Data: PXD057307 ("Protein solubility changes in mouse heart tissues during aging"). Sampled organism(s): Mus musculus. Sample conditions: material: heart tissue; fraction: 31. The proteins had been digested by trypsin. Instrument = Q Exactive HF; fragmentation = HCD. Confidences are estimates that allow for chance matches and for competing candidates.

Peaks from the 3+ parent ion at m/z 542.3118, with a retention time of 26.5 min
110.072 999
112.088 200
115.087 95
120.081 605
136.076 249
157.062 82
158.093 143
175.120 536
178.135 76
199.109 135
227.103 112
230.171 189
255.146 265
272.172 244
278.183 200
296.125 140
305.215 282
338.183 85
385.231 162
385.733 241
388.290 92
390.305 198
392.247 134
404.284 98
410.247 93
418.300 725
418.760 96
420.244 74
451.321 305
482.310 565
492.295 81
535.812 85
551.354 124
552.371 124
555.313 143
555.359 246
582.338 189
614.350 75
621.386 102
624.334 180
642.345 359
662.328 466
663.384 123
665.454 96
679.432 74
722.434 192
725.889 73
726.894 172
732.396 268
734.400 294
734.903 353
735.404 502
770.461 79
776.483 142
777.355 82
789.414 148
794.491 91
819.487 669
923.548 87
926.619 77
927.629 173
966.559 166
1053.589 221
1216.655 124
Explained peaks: 175.120 is y1, 272.172 is y2, 482.310 is y4, 418.760 is y7++, 492.295 is y8++, 535.812 is y9++, 392.247 is b1, 555.313 is b2, 642.345 is b3, 789.414 is b4, 158.093 is y1-NH3, 255.146 is y2-NH3, 621.386 is y5-NH3, 722.434 is y6-NH3, 819.487 is y7-NH3, 410.247 is y7-NH3++, 966.559 is y8-NH3, 1053.589 is y9-NH3, 1216.655 is y10-NH3, 624.334 is b3-H2O, 614.350 is a3, 112.088 is R-NH3 immonium, 120.081 is F immonium, 136.076 is Y immonium, 305.215 is tag ion
Proposed sequence: [TMTpro]-SYSFPTRPIPR
Confidence in the match: confident, 99%
Formula: C69[13C]7H118N18[15N]2O19
Monoisotopic mass: 1623.9058 Da
Precursor mass error: +4.8 ppm
Share of listed intensity explained: 43%
Bonds covered: 7 of 10
Source protein: Hypoxia-inducible factor 1-alpha inhibitor (Hif1an, Q8BLR9)
Residues: 34-44
Organism: Mus musculus
Neutral mass: 1623.914 Da
Residues the ladder does not order: P5-R7, P8-I9